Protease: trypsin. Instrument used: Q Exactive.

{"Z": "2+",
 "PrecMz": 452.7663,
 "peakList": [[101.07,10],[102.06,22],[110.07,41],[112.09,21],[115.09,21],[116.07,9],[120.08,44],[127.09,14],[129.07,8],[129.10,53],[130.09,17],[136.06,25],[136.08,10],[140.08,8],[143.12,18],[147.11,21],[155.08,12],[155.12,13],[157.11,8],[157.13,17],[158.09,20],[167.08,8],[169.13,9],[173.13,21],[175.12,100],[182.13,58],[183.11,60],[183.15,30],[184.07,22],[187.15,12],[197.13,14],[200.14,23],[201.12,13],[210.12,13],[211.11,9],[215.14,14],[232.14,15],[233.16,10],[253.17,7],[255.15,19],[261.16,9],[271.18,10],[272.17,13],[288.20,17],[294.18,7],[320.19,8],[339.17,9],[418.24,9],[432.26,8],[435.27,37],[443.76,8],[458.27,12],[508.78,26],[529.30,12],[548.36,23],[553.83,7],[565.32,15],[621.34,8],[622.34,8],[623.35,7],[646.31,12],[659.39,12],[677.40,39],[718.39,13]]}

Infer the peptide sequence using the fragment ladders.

The precursor's neutral mass is 903.518 Da, given m/z 452.7663 and charge 2+.

y ladder from the C-terminus, baseline water + proton = 19.018:
y1 175.12: +156.10 = R
y2 288.20: +113.08 = L/I
y3 435.27: +147.07 = F
y4 548.36: +113.09 = L/I
y5 677.40: +129.04 = E
From the last y ion to the whole peptide (MH+): 227.13 = perhaps A + R, or L/I + N, or Q + V (order unknown)

These singly charged ions give only part of the sequence: <gap 227.13>ELFLR. Read L as L or I.

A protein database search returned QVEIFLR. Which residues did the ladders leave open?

- QV: calculated 227.127, observed 227.13
Total: 903.518 Da calculated, 903.518 Da from the precursor.

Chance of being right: 0.99
Explained peaks: 175.12 y1 | 288.20 y2 | 435.27 y3 | 548.36 y4 | 677.40 y5 | 157.11 y1-H2O | 158.09 y1-NH3 | 271.18 y2-NH3 | 418.24 y3-NH3 | 659.39 y5-H2O | 210.12 b2-H2O | 211.11 b2-NH3 | 339.17 b3-H2O | 101.07 a1 | 200.14 a2 | 443.76 precursor-H2O++ | 102.06 imm(E) | 112.09 imm(R-NH3) | 120.08 imm(F)